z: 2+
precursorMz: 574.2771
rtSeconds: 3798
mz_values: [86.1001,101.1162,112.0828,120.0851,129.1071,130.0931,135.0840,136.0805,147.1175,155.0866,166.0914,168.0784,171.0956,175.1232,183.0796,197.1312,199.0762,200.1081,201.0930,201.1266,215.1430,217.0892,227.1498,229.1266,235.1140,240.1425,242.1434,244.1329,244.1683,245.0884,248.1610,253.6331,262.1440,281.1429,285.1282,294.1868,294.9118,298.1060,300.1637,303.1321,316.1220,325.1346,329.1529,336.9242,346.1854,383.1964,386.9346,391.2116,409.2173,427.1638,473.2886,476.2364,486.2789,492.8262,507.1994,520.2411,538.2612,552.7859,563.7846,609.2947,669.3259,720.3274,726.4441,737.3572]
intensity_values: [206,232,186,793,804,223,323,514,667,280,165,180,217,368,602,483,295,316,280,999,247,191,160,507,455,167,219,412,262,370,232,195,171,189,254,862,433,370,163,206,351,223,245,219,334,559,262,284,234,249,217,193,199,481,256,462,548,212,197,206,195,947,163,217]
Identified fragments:
147.1175 → y_1 +K
294.1868 → y_2 +F
409.2173 → y_3 +D
538.2612 → y_4 +E
609.2947 → y_5 +A
737.3572 → y_6 +Q
183.0796 → b_2 +(pyro)-QA
298.1060 → b_3 +D
129.1071 → y_1-H2O
130.0931 → y_1-NH3
391.2116 → y_3-H2O
520.2411 → y_4-H2O
720.3274 → y_6-NH3
155.0866 → a_2
300.1637 → internal-ADI
316.1220 → internal-AED
329.1529 → internal-QAE
86.1001 → immonium L/I
120.0851 → immonium F
Possible peptides:
#1 (pyro)-QADIQAEDFK (firm, 99%)
Mods: cyclisation to pyroglutamate on the N-terminus; Chemical formula: C50H74N12O19; Precursor mass error: +17.7 ppm; Intensity explained: 39%

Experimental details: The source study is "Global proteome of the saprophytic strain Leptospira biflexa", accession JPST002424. Enzymatic digestion was performed using trypsin. Instrument for these spectra: Q Exactive.